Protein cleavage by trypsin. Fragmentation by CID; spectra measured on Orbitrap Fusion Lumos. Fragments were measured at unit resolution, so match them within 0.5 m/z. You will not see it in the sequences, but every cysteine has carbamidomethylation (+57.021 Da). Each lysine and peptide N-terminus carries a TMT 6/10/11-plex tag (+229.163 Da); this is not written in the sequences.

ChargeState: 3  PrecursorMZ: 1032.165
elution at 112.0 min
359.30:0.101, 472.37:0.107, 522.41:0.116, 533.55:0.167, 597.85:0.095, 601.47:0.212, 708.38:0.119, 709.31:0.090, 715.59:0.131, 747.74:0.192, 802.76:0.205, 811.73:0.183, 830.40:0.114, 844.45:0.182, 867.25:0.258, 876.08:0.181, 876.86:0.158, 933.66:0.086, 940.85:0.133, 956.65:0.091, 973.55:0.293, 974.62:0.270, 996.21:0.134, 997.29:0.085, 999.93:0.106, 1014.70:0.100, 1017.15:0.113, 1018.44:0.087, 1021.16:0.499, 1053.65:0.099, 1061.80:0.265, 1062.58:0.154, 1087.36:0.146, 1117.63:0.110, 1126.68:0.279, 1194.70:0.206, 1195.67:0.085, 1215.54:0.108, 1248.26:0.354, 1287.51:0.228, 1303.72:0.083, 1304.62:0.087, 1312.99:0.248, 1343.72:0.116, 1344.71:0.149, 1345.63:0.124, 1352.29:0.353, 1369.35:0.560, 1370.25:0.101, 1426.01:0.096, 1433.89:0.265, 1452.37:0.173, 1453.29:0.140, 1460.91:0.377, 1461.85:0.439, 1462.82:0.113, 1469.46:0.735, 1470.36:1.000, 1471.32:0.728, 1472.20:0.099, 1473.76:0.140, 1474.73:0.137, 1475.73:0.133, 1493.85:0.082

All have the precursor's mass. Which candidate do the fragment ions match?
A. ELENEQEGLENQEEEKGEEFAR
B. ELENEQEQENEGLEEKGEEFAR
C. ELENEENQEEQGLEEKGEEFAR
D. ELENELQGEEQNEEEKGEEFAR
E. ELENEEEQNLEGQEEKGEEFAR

C, sequence ELENEENQEEQGLEEKGEEFAR. The matched b and y ions number 15 for A, 19 for B, 23 for C, 13 for D and 17 for E.

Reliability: firm
Marked peaks: 359.30 b1, 472.37 b2, 522.41 y4, 533.55 y7^2+, 597.85 y8^2+, 601.47 b3, 708.38 y6, 715.59 b4, 747.74 y11^2+, 811.73 y12^2+, 844.45 b5, 876.08 y13^2+, 940.85 y14^2+, 973.55 b6, 1061.80 y16^2+, 1194.70 y8, 1195.67 y8 isotope, 1215.54 b8, 1287.51 b18^2+, 1344.71 b9, 1345.63 b9 isotope, 1460.91 b21^2+, 1473.76 b10, 1474.73 b10 isotope, 1493.85 y11